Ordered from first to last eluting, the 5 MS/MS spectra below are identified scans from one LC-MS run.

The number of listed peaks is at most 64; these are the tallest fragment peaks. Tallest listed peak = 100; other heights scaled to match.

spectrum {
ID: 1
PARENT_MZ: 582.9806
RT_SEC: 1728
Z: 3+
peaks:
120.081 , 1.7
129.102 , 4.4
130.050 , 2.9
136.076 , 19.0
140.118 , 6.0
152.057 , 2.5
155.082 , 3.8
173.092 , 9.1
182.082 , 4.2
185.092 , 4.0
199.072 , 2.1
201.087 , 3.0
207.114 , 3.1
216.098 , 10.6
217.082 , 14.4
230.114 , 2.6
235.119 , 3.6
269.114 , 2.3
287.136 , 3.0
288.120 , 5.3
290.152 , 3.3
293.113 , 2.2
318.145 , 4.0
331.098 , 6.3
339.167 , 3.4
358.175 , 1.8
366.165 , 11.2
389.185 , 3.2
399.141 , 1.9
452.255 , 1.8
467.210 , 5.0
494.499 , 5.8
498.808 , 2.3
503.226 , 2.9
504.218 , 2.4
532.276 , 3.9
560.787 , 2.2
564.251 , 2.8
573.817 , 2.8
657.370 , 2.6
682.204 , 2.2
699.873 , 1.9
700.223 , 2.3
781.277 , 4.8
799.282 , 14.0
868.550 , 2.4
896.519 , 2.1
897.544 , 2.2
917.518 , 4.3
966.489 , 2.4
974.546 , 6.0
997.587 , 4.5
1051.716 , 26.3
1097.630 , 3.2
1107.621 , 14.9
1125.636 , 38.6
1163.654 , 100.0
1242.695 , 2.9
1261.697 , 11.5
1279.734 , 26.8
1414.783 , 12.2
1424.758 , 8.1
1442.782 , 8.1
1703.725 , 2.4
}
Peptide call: EAAKVRIQTQPGYANT
Match probability: 0.90
Next best: n/a
Labelled peaks:
mz,ion
201.087,b2
896.519,b8
997.587,b9
1125.636,b10
1279.734,b12
1442.782,b13
216.098,y2-H2O
217.082,y2-NH3
287.136,y3-H2O
288.120,y3-NH3
1107.621,b10-H2O
1261.697,b12-H2O
1424.758,b13-H2O
173.092,a2
1414.783,a13
318.145,int PGY
358.175,int QTQ
389.185,int PGYA
503.226,int PGYAN
136.076,Y immonium

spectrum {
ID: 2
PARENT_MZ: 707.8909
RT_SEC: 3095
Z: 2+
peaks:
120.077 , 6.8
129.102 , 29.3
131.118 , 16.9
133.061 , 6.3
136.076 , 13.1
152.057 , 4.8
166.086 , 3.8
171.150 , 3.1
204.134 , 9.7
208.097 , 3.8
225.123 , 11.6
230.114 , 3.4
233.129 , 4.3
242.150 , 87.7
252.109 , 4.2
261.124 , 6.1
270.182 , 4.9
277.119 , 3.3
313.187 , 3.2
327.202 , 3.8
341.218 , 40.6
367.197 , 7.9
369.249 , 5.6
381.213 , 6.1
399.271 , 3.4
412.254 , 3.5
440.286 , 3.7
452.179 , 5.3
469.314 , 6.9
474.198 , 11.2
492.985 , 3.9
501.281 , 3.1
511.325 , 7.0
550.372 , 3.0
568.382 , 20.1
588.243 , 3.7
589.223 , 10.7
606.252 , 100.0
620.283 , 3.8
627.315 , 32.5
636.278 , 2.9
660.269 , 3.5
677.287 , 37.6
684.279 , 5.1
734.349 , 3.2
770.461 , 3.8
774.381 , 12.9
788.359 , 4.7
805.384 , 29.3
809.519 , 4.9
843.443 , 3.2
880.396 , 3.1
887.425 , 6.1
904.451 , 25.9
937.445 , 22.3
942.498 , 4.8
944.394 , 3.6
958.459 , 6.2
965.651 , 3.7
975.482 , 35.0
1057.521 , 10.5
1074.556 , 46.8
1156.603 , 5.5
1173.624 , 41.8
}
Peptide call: LQVVAVKAPGFGDN
Match probability: 0.99
Next best: n/a
Labelled peaks:
mz,ion
133.061,y1
452.179,y4
606.252,y6
677.287,y7
805.384,y8
904.451,y9
975.482,y10
1074.556,y11
1173.624,y12
242.150,b2
341.218,b3
440.286,b4
511.325,b5
809.519,b8
588.243,y6-H2O
589.223,y6-NH3
788.359,y8-NH3
887.425,y9-NH3
958.459,y10-NH3
1057.521,y11-NH3
1156.603,y12-NH3
225.123,b2-NH3
270.182,int VVA
327.202,int QVV
369.249,int VVAV
474.198,int PGFGD

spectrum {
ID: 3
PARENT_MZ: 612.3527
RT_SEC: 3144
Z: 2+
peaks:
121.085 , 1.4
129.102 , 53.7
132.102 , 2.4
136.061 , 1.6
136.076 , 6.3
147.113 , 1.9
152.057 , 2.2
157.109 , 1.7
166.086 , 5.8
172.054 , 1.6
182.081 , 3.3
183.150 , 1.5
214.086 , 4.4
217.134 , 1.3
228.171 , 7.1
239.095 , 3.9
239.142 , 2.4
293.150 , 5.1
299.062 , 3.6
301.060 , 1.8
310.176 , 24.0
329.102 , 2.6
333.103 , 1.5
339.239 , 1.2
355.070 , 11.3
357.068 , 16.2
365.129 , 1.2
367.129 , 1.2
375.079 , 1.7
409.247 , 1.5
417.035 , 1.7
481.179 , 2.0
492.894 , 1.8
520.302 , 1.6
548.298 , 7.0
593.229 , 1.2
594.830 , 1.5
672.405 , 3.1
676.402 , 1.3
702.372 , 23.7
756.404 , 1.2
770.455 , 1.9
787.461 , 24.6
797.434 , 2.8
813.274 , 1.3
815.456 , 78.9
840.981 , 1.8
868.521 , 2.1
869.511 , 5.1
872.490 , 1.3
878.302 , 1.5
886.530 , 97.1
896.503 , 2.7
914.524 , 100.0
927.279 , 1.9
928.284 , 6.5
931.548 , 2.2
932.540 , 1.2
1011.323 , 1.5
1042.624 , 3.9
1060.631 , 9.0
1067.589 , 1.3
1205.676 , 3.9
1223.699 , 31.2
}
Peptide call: RPFFPGLVKY
Match probability: 0.99
Next best: n/a
Labelled peaks:
mz,ion
182.081,y1
310.176,y2
409.247,y3
676.402,y6
1067.589,y9
548.298,b4
702.372,b6
815.456,b7
914.524,b8
1042.624,b9
293.150,y2-NH3
520.302,a4
787.461,a7
886.530,a8
1223.699,p
228.171,int VK
136.076,Y immonium

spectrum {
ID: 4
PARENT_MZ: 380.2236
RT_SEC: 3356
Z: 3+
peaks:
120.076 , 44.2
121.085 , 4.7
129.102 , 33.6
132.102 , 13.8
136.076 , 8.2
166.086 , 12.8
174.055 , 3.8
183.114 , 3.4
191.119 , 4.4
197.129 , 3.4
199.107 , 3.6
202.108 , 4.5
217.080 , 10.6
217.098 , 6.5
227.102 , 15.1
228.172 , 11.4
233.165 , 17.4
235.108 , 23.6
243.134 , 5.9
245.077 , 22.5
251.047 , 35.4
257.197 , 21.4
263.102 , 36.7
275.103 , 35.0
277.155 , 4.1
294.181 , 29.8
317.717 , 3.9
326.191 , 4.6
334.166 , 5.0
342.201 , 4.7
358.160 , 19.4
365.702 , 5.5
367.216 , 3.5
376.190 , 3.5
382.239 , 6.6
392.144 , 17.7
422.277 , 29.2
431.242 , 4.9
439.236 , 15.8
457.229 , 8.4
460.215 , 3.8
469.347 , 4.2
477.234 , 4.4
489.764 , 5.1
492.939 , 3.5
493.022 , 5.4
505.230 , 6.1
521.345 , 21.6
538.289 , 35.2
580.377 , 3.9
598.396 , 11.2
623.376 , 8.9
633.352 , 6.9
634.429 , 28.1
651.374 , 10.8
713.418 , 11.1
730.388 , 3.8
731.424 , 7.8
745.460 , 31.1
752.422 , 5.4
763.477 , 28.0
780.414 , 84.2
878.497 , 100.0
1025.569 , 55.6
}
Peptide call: LFDELVKKF
Match probability: 0.99
Next best: n/a
Labelled peaks:
mz,ion
166.086,y1
294.181,y2
422.277,y3
521.345,y4
634.429,y5
317.717,y5²⁺
763.477,y6
382.239,y6²⁺
878.497,y7
1025.569,y8
376.190,b3
505.230,b4
277.155,y2-NH3
745.460,y6-H2O
431.242,y7-NH3²⁺
233.165,a2
477.234,a4
342.201,int ELV
358.160,int DEL
392.144,int FDE
457.229,int DELV
469.347,int LVKK

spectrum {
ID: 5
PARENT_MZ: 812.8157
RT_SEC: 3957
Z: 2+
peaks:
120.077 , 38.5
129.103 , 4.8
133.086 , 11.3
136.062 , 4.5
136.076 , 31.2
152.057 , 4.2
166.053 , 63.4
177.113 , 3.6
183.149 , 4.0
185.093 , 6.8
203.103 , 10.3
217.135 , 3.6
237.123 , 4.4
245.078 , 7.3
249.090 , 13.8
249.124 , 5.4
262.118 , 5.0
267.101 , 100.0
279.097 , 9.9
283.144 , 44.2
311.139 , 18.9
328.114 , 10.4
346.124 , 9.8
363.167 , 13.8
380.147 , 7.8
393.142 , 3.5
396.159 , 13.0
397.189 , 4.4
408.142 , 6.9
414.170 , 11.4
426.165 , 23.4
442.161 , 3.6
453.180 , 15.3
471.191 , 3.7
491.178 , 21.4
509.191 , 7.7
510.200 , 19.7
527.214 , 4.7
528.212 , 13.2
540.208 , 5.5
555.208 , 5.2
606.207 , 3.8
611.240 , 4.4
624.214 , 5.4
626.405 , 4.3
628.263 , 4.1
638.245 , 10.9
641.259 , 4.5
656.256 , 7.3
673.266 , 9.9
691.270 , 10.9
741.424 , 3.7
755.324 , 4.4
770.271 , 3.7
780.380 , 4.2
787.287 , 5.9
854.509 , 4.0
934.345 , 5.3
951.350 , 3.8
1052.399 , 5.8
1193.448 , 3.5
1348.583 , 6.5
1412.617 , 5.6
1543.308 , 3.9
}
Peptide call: FYDETYDYGGFTM[Oxidation]
Match probability: 0.99
Next best: n/a
Labelled peaks:
mz,ion
166.053,y1
267.101,y2
414.170,y3
471.191,y4
528.212,y5
691.270,y6
311.139,b2
426.165,b3
555.208,b4
656.256,b5
934.345,b7
203.103,y2-CH4SO
249.090,y2-H2O
396.159,y3-H2O
453.180,y4-H2O
510.200,y5-H2O
673.266,y6-H2O
951.350,y8-H2O
1052.399,y9-H2O
638.245,b5-H2O
1193.448,b10-H2O
283.144,a2
527.214,a4
628.263,a5
245.078,int DE
249.124,int FT
262.118,int GGF
279.097,int YD
328.114,int DET-H2O
346.124,int DET
363.167,int GGFT
380.147,int TYD
393.142,int DYGG
408.142,int YDE
442.161,int YDY
509.191,int YDET
136.076,Y immonium

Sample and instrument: Sample: Homo sapiens. The peptides were measured without protease digestion. Recorded on Q Exactive.